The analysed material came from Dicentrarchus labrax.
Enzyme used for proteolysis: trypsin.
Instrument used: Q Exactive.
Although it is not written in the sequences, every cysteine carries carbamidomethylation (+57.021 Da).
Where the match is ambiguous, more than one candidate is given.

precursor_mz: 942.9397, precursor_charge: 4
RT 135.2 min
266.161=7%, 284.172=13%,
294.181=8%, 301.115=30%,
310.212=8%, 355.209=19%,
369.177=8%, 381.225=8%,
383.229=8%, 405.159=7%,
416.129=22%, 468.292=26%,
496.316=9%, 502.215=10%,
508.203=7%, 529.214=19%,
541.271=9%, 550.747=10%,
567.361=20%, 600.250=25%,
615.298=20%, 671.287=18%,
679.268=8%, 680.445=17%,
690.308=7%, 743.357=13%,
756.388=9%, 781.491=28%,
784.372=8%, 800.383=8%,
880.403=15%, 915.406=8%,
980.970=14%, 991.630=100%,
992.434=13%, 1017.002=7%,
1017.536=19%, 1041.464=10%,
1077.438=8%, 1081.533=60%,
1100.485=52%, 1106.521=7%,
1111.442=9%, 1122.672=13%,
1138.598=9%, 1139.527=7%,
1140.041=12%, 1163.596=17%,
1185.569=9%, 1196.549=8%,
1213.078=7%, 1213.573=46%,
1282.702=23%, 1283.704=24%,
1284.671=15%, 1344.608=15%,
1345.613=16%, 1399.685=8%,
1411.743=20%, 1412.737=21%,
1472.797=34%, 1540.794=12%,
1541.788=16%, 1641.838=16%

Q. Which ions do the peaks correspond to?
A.
ion	m/z
y2-H2O	266.161
y2	284.172
int. GDQ	301.115
y3	355.209
b3-H2O	369.177
y4	468.292
y9(2+)	496.316
b4	502.215
b11(2+)	550.747
y5	567.361
b5	615.298
y6	680.445
b7	743.357
y7	781.491
b8	800.383
b9	915.406
y9	991.630
b11	1100.485
y10	1122.672
a12	1185.569
b12-NH3	1196.549
y21(2+)	1213.078
b12	1213.573
y11	1282.702
y11 M+1	1283.704
b13	1344.608
b13 M+1	1345.613
y12	1411.743
y12 M+1	1412.737
y13	1540.794
y13 M+1	1541.788
y14	1641.838

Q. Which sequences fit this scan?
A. KEEDIGAGDQGLMFGYATDETEECMPLTIVLAHK (very high, 99%)

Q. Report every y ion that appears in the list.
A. y2, y3, y4, y5, y6, y7, y9, y10, y11, y12, y13, y14 and y21.

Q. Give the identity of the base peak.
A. Assignment for m/z 991.630: y9, i.e. the last 9 residues (PLTIVLAHK), charge 1+.

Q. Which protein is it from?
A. S-adenosylmethionine synthase (mat1a, A0A8C4D966), residues 119 to 152.